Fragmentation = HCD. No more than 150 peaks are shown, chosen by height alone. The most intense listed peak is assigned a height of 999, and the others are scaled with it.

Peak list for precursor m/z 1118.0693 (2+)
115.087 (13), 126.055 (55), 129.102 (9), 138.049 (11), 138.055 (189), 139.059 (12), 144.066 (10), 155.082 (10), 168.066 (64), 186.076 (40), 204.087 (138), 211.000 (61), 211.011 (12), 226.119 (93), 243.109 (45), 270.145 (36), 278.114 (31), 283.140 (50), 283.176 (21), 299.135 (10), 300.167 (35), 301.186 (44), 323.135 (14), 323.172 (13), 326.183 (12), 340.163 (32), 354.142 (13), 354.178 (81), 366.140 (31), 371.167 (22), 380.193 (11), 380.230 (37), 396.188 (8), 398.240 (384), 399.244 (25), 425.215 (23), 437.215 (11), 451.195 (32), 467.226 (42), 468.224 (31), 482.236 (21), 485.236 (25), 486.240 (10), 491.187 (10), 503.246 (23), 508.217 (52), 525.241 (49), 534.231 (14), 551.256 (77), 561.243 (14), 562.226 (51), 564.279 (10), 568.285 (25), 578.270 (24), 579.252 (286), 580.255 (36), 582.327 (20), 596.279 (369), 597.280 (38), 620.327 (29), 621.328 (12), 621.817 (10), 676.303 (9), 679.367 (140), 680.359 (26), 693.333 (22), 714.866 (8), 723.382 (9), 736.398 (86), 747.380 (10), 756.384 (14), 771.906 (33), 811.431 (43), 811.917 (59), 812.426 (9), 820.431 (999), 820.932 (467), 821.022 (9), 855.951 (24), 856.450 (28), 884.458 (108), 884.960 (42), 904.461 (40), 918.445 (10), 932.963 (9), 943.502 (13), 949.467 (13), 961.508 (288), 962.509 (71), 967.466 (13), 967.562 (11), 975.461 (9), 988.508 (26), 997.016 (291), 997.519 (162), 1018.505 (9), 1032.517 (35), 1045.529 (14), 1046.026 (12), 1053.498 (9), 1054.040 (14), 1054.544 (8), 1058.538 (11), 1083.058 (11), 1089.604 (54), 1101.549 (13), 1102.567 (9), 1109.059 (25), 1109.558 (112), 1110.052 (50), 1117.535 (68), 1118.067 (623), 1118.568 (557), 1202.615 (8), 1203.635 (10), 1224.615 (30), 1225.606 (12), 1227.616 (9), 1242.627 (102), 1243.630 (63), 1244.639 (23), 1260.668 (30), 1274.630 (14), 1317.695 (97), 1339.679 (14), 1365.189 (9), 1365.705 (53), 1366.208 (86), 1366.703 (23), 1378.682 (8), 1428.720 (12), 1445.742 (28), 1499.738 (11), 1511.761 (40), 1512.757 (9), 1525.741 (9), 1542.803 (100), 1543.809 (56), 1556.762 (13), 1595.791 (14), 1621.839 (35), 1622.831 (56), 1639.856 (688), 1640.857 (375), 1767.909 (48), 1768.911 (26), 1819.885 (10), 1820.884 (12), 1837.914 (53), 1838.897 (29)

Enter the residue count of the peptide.
Peptide length = 24 residues.

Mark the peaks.
y3 301.186; y4 398.240; y6 582.327; y8 736.398; y10 961.508; y11 1089.604; y12 1203.635; y13 1260.668; y14 1317.695; y15 1445.742; y15++ 723.382; y16 1542.803; y16++ 771.906; y17 1639.856; y17++ 820.431; y18++ 855.951; y19 1767.909; y19++ 884.458; y21++ 997.016; y22++ 1054.040; b3 243.109; b4 340.163; b6 525.241; b7 596.279; b8 693.333; b10 918.445; b11 975.461; b14 1274.630; b16 1499.738; b17 1556.762; b20 1837.914; y1-H2O 129.102; y3-H2O 283.176; y4-H2O 380.230; y10-H2O 943.502; y15-NH3 1428.720; y15-NH3++ 714.866; y17-H2O 1621.839; y17-NH3 1622.831; y17-H2O++ 811.431; y17-NH3++ 811.917; y21-NH3++ 988.508; y22-NH3++ 1045.529; b4-NH3 323.135; b5-NH3 451.195; b6-NH3 508.217; b7-H2O 578.270; b7-NH3 579.252; b8-NH3 676.303; b20-H2O 1819.885; a7 568.285; parent-H2O++ 1109.059; parent-NH3++ 1109.558; parent++ 1118.067; int GP 155.082; int PQ 226.119; int PQG 283.140; int GNK 300.167; int PPQ 323.172; int PQGA 354.178; int PPQG 380.193; int PPQGG 437.215; int PPQGGN 551.256; int PQGPPS 564.279; y4 isotope 399.244; b7-NH3 isotope 580.255; b7 isotope 597.280; y17-NH3++ isotope 812.426; y17++ isotope 820.932; y18++ isotope 856.450; y19++ isotope 884.960; y10 isotope 962.509; y21++ isotope 997.519; y22-NH3++ isotope 1046.026; y22++ isotope 1054.544; parent-NH3++ isotope 1110.052; parent++ isotope 1118.568; y16 isotope 1543.809; y17 isotope 1640.857; y19 isotope 1768.911; b20-H2O isotope 1820.884

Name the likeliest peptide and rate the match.
#1 AGNPQGAPPQGGNKPQGPPSPPGK (0.99)

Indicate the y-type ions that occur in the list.
y3, y4, y6, y8, y10, y11, y12, y13, y14, y15, y16, y17, y18, y19, y21 and y22.

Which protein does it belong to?
Basic salivary proline-rich protein 2 (PRB2, P02812), residues 33 to 56.